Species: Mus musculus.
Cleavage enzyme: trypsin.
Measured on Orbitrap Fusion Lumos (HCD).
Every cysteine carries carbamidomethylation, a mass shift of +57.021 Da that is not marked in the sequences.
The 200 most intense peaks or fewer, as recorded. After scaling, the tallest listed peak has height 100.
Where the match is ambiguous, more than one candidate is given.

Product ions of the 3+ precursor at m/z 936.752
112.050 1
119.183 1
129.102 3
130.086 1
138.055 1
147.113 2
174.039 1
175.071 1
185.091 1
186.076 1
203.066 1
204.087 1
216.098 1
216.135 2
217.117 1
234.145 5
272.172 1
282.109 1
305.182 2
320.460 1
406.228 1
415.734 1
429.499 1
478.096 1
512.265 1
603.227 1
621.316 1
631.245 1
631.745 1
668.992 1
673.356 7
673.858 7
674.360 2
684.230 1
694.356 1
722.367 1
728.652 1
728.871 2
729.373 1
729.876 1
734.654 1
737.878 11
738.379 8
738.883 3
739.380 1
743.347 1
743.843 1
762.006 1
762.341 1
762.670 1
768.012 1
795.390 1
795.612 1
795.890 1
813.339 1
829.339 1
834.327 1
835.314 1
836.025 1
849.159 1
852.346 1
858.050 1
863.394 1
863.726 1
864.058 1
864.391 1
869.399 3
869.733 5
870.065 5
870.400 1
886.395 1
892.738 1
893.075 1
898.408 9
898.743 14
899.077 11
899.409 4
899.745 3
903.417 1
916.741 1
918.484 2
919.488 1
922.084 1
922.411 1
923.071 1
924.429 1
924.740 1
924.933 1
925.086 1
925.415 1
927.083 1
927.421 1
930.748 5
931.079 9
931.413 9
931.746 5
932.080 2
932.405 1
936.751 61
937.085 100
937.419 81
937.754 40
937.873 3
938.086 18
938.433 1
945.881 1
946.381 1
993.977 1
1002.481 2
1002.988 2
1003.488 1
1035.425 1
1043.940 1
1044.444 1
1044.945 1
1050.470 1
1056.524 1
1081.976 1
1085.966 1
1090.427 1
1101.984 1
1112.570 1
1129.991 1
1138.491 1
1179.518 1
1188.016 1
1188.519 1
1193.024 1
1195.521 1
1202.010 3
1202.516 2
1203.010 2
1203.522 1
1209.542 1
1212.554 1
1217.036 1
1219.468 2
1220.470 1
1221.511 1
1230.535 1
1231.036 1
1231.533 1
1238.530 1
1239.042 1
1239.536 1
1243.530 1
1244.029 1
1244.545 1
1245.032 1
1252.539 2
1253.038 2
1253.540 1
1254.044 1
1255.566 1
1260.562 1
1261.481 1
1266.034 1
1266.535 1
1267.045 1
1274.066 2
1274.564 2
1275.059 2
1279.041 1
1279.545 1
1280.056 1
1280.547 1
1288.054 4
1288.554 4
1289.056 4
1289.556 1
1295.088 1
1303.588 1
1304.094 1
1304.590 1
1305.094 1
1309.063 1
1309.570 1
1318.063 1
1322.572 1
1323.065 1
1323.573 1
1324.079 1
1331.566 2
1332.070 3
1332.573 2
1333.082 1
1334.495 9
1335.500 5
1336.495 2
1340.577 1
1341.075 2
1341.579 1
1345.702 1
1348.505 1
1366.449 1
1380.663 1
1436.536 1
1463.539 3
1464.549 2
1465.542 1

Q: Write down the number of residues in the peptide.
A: Length: 26 residues.

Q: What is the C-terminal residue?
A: Lysine (K).

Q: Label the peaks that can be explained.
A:
- prec(3+) iso1, 937.085
- prec(3+) iso2, 937.419
- prec(3+), 936.751
- prec(3+) iso3, 937.754
- y25(3+) iso1, 898.743
- y25(3+) iso2, 899.077
- y14(2+), 737.878
- b12, 1334.495
- y25(3+), 898.408
- prec-H2O(3+) iso2, 931.413
- prec-H2O(3+) iso1, 931.079
- y14(2+) iso1, 738.379
- y13(2+), 673.356
- y13(2+) iso1, 673.858
- prec-H2O(3+), 930.748
- y2, 234.145
- b12 iso1, 1335.500
- y24(3+) iso2, 870.065
- prec-H2O(3+) iso3, 931.746
- y24(3+) iso1, 869.733
- y25(3+) iso3, 899.409
- b24(2+) iso1, 1288.554
- b24(2+), 1288.054
- b24(2+) iso2, 1289.056
- y24(3+), 869.399
- b25(2+) iso1, 1332.070
- y1-H2O, 129.102
- y14(2+) iso2, 738.883
- b22(2+), 1202.010
- b13, 1463.539
- y14-H2O(2+), 728.871
- y13(2+) iso2, 674.360
- b23(2+), 1252.539
- b13 iso1, 1464.549
- b23(2+) iso1, 1253.038
- b25(2+) iso2, 1332.573
- y3, 305.182
- y1, 147.113
- b22(2+) iso1, 1202.516
- b25(2+), 1331.566
- b12 iso2, 1336.495
- b11, 1219.468
- b22(2+) iso2, 1203.010
- y18(2+), 1002.481
- y2-H2O, 216.135
- y9, 918.484
- y18(2+) iso1, 1002.988
- a2, 175.071
- b23(2+) iso2, 1253.540
- y24(3+) iso3, 870.400
- y24(2+) iso1, 1304.094
- y24(2+), 1303.588
- b25-NH3(2+), 1323.065
- b24(2+) iso3, 1289.556
- b17(2+) iso1, 946.381
- b23(2+) iso3, 1254.044
- b22(2+) iso3, 1203.522
- y1-NH3, 130.086
- b13 iso2, 1465.542
- y14-H2O(2+) iso1, 729.373
- b17(2+), 945.881
- y15(2+), 795.390
- y18(2+) iso2, 1003.488
- y24(2+) iso3, 1305.094
- y9 iso1, 919.488
- b11 iso1, 1220.470
- b19(2+) iso1, 1044.444
- b24-H2O(2+) iso2, 1280.056
- b23-H2O(2+) iso1, 1244.029
- y4, 406.228
- y24(2+) iso2, 1304.590
- b24-H2O(2+) iso1, 1279.545
- b23-H2O(2+), 1243.530
- y14(2+) iso3, 739.380
- b19(2+), 1043.940
- b25(2+) iso3, 1333.082
- y7, 722.367
- b24-H2O(2+) iso3, 1280.547
- b10, 1090.427
- b25-NH3(2+) iso1, 1323.573
- y24-NH3(2+), 1295.088
- b24-H2O(2+), 1279.041
- b25-H2O(2+), 1322.572
- y6, 621.316
- b2, 203.066
- y17(2+) iso1, 924.933
- y17(2+), 924.429
- b19(2+) iso2, 1044.945
- y13, 1345.702
- b3-H2O, 282.109
- y14-H2O(2+) iso2, 729.876
- y15(2+) iso1, 795.890
- y18-NH3(2+), 993.977
- b25-NH3(2+) iso2, 1324.079
- b19-NH3(2+), 1035.425
- internal-SP, 185.091
- internal-PSSSED, 603.227
- y2-NH3, 217.117
- internal-SQ, 216.098

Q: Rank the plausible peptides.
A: DSPSSSEDREEDEPSSRPVTSQTASK - secure, 99%